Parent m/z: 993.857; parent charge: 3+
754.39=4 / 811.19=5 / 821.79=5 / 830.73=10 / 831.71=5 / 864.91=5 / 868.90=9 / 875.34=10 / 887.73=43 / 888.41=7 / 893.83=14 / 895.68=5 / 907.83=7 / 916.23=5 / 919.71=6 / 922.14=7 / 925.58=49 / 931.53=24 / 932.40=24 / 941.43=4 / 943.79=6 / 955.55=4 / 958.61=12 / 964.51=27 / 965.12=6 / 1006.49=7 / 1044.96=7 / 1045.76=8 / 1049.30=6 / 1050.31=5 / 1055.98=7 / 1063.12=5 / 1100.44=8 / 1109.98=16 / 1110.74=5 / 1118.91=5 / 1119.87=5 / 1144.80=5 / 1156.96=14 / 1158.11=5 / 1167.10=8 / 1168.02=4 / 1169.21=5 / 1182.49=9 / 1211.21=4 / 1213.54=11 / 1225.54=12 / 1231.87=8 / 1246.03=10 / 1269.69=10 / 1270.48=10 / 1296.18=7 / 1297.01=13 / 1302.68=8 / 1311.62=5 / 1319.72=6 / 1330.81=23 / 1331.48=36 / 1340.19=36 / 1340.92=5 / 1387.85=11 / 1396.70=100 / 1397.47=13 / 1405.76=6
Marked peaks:
1156.96	y20^2
1269.69	y22^2
754.39	b14^2
875.34	b16^2
1109.98	b20^2
1167.10	b21^2
1296.18	b23^2
893.83	b24^3
1396.70	b25^2
1330.81	b24-H2O^2
1213.54	y11-H2O or y21^2
What it could be:
  AVGDVILINDVIERLKNPEEDEESLVA	0.99
Mods: none
Calculated monoisotopic mass: 2978.5448 Da
Backbone bonds with an ion: 9 of 26
Source protein: PRC-barrel domain-containing protein (FQA18_03275, A0A558GE15)
Residues: 71-97
Precursor neutral mass: 2978.549 Da
Residues the ladder does not order: A1-V5, I8-R14, L15-K16, N17-E20, V26-A27

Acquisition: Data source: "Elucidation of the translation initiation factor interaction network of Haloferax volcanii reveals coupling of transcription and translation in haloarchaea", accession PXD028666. The sample was taken from Haloferax volcanii. Conditions of this sample: material: cytoplasmic extract, nickel affinity eluate; extract: His6-tag co-affinity isolation, tryptic digest. Enzyme used for proteolysis: trypsin. Mass spectrometer LTQ Orbitrap Velos, fragmentation CID. Expect fragment mass errors of up to 0.5 m/z.